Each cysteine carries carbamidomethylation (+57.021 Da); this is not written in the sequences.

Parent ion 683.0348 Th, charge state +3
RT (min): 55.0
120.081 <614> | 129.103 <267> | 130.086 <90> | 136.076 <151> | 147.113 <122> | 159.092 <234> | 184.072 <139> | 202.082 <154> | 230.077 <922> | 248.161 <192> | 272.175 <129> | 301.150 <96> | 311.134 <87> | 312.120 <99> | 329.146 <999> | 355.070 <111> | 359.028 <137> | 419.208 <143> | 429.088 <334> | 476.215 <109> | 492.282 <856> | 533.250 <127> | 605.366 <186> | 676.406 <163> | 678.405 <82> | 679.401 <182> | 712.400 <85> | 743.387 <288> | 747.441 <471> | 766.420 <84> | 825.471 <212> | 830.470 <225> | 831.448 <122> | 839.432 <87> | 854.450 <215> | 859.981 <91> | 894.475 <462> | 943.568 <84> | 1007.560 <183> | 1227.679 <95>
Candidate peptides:
#1 NDVFKIHWLM[Oxidation]AALPFTK: almost certain, 99%
Modifications: oxidation on M10
Elemental formula: C98H147N23O23S
Calculated mass: 2046.0761 Da
Protein: Protein GPR107 (GPR107, Q5VW38)
Residues: 289-305
Stretches of unproven order: N1-D2, K5-H7, P14-F15
Marked peaks:
mz,ion
147.113,y1
248.161,y2
492.282,y4
605.366,y5
676.406,y6
747.441,y7
894.475,y8
1007.560,y9
859.981,y14++
230.077,b2
329.146,b3
476.215,b4
854.450,b7
129.103,y1-H2O
130.086,y1-NH3
311.134,b3-H2O
312.120,b3-NH3
202.082,a2
301.150,a3
120.081,immonium F
159.092,immonium W

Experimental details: The sample under study is from Homo sapiens. Protein digestion was performed with trypsin. Precursor fragmentation: HCD.